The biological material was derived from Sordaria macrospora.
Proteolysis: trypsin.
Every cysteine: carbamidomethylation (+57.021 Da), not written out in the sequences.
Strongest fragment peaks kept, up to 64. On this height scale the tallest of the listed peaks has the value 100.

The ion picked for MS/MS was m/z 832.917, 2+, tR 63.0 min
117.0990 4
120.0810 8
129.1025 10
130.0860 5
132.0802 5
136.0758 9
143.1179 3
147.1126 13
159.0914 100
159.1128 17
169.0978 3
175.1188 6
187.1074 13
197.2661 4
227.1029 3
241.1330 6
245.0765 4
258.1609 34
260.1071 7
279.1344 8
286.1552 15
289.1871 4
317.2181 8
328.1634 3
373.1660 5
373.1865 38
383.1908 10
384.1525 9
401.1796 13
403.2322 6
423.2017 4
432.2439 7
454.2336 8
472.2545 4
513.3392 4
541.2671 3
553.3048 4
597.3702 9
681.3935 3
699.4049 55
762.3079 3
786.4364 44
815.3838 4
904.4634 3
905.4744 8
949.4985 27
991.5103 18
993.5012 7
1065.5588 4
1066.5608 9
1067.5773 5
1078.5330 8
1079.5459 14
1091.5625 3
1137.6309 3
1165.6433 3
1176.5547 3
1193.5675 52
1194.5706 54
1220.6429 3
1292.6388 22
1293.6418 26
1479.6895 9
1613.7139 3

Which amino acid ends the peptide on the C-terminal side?
It is lysine (K).

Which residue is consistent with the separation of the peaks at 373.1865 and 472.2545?
Here the gap is 99.0680, a match for valine (V) with its residue mass of 99.0684.

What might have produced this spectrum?
SVWVDEYSPGLDAVK, 0.90

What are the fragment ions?
129.1025 = y1-H2O; 130.0860 = y1-NH3; 136.0758 = immonium Y; 147.1126 = y1; 159.0914 = immonium W; 159.1128 = a2; 169.0978 = b2-H2O; 187.1074 = b2; 245.0765 = internal DE; 258.1609 = internal VW-CO; 286.1552 = internal VW; 317.2181 = y3; 373.1865 = b3; 383.1908 = internal PGLD; 401.1796 = internal WVD; 432.2439 = y4; 472.2545 = b4; 681.3935 = y7-H2O; 699.4049 = y7; 786.4364 = y8; 949.4985 = y9; 1078.5330 = y10; 1193.5675 = y11; 1194.5706 = y11 iso1; 1292.6388 = y12; 1293.6418 = y12 iso1

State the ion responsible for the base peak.
The peak at m/z 159.0914 comes from immonium W, that is, the immonium ion of tryptophan.

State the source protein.
Glucose-methanol-choline oxidoreductase N-terminal domain-containing protein (SMACR_00180, A0A8S9A8V0), residues 521 to 535.

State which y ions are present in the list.
y1, y3, y4, y7, y8, y9, y10, y11 and y12.

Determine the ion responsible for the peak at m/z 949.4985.
You are looking at y9 at m/z 949.4985, which corresponds to the last 9 residues (YSPGLDAVK), charge 1+.